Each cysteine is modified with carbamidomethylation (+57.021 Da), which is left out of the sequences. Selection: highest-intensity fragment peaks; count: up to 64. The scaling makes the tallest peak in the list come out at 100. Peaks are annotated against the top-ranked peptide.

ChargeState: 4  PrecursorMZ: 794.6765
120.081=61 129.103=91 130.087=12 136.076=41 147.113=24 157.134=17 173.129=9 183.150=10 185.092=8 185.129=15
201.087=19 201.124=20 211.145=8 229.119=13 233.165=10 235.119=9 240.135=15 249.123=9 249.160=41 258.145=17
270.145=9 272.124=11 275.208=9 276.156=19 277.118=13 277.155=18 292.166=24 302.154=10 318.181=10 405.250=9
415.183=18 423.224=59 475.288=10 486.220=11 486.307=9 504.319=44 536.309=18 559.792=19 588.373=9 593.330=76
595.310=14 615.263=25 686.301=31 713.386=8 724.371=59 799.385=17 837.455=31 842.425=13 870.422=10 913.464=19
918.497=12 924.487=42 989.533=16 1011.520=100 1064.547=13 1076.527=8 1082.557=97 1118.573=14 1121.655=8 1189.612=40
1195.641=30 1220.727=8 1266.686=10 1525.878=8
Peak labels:
147.113 y1 +K
275.208 y2 +K
475.288 y4 +AE
588.373 y5 +L
1121.655 y10
1220.727 y11 +V
1525.878 y14 +PHA
201.124 b2 +IS
129.103 y1-H2O
130.087 y1-NH3
270.145 b3-H2O
173.129 a2
120.081 imm. F
Peptide: ISSCMEVLDLFLNQPHAVLSSFVLAEKK (probable, 90%)
PTMs: only the fixed ones
Molecular formula: C143H231N35O42S2
Calculated mass: 3174.6457 Da
Precursor error: +9.8 ppm
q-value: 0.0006
Source protein: Fatty acid synthase (Fasn, P19096)
Residues: 2081-2108
Measured neutral mass: 3174.677 Da
Order not shown by the fragments: I1-S2, S3-Q14, P15-A17, L19-V23, A25-E26

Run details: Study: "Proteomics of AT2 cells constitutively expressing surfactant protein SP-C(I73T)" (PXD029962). This one is from Mus musculus. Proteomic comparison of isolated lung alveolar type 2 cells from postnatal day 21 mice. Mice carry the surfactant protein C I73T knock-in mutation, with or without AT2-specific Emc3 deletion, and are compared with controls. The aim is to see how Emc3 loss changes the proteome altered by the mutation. Sample conditions: strain: C57BL/6J; material: isolated lung alveolar type 2 cells; genotype: Sftpc I73T knock-in with Emc3 deletion in AT2 cells (I73T/CreERT;Emc3 flox/flox). Protease used: trypsin. Mass spectrometer Q Exactive HF, fragmentation HCD.